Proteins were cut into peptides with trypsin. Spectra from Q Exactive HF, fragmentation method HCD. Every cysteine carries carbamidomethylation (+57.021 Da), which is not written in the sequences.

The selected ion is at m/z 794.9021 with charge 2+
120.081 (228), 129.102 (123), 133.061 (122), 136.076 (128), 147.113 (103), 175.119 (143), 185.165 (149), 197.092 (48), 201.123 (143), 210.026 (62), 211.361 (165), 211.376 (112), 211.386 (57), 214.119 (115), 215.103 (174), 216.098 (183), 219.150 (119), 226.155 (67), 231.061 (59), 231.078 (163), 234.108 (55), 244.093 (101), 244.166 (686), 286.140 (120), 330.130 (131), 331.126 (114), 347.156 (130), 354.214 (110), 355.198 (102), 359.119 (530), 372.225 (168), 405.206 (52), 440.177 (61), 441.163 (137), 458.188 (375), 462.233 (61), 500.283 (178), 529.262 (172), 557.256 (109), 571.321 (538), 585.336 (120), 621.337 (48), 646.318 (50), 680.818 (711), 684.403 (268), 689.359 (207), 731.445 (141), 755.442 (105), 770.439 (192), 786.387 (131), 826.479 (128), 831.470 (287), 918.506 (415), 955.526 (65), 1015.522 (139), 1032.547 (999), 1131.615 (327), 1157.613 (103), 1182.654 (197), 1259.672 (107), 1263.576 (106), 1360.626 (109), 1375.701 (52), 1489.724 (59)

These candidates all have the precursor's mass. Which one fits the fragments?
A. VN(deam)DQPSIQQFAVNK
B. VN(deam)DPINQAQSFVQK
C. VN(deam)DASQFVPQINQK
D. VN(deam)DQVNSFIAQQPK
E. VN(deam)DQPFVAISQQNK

Candidate D. For the b and y ions, the match counts are 7 for A, 5 for B, 6 for C, 16 for D and 7 for E.

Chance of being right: 0.90
Fragment matches: 120.081 is immonium F | 129.102 is y1-18 | 147.113 is y1 | 197.092 is b2-18 | 214.119 is VN internal | 215.103 is b2 | 216.098 is DQ-28 internal | 226.155 is y2-18 | 231.061 is N(deam)D internal | 244.093 is DQ internal | 244.166 is y2 | 330.130 is b3 | 354.214 is y3-18 | 355.198 is y3-17 | 359.119 is N(deam)DQ internal | 372.225 is y3 | 440.177 is b4-18 | 441.163 is b4-17 | 458.188 is b4 | 462.233 is NSFI internal | 500.283 is y4 | 529.262 is a5 | 557.256 is b5 | 571.321 is y5 | 621.337 is y11-18^2 | 684.403 is y6 | 786.387 is p-17^2 | 831.470 is y7 | 918.506 is y8 | 1015.522 is y9-17 | 1032.547 is y9 | 1131.615 is y10 | 1259.672 is y11 | 1489.724 is y13